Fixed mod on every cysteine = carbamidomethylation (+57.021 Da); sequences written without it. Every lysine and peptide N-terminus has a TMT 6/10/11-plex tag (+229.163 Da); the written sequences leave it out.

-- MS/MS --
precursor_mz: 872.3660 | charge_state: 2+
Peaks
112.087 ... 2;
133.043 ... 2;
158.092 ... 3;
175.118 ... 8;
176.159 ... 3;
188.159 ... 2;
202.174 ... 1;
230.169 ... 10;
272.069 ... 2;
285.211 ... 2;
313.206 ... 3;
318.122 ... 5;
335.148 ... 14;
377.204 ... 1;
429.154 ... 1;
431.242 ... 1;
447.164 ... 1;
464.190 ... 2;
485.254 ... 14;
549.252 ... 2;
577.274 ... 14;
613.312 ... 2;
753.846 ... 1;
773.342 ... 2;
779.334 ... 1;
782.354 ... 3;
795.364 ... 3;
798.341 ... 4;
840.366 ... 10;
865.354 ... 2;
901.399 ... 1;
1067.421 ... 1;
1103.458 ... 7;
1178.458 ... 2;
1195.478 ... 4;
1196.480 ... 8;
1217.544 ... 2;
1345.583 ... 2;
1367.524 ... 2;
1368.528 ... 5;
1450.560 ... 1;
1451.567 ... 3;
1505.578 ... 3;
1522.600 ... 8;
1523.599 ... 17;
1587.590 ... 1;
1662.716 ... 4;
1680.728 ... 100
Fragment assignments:
y1 175.118
y2 335.148
y3 464.190
y4 577.274
y6 779.334
y8 1067.421
y9 1195.478
y11 1367.524
b1 377.204
b3 549.252
y1-NH3 158.092
y2-NH3 318.122
y3-NH3 447.164
y9-NH3 1178.458
b3-CH4SO 485.254
b4-CH4SO 613.312
b5-CH4SO 773.342
b6-CH4SO 901.399
b8-CH4SO 1103.458
b10-CH4SO 1345.583
parent-CH4SO++ 840.366
imm R-NH3 112.087
imm C(cam) 133.043
cleaved tag 230.169
Proposed peptide: M(+15.99)GDQCQSDIECR
Conf.: 0.99
Modifications: oxidation on M1; Matched intensity: 39%; Backbone bonds with an ion: 8 of 11; Source protein: WAP domain-containing protein (NEMVEDRAFT_v1g113727, A7SCV5); Protein's organism: Nematostella vectensis; Observed mass: 1742.717 Da; Order not shown by the fragments: G2-D3, C5-Q6, S7-D8

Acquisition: The sample was taken from Nematostella vectensis. The sample was digested using trypsin. Measured on Q Exactive.